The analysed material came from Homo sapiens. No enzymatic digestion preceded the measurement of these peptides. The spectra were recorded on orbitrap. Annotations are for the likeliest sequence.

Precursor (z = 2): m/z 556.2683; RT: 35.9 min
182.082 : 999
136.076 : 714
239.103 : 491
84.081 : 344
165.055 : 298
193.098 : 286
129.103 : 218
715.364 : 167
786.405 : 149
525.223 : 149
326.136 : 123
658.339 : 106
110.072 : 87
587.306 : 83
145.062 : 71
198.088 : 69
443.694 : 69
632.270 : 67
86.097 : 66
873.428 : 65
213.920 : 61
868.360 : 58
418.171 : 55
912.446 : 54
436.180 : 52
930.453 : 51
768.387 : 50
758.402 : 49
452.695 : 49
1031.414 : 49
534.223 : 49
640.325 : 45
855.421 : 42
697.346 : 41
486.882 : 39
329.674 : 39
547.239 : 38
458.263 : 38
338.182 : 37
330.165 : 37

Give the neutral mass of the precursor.
The calculation (m/z − 1.00728) × 2 returns 1110.522 Da.

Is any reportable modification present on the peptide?
No modifications to list.

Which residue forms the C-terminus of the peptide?
That is tyrosine (Y).

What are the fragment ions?
y1	182.082
y2	239.103
y3	326.136
y6	525.223
b4	458.263
b5	587.306
b6	658.339
b6++	329.674
b7	715.364
b8	786.405
b9	873.428
b10	930.453
y5-H2O	436.180
b6-H2O	640.325
b7-H2O	697.346
b8-H2O	768.387
b9-H2O	855.421
b10-H2O	912.446
a8	758.402
int(SG)	145.062
int(TEV)	330.165
K-NH3 immonium	84.081
Y immonium	136.076

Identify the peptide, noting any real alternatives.
KTEVEAGASGY (very strong, 99%)

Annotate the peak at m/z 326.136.
For m/z 326.136, the assignment is y3: the last 3 residues (SGY), charge 1+.

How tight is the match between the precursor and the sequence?
The m/z should be 556.2669 in theory, so the error is +2.5 ppm.

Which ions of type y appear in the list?
y1, y2, y3 and y6.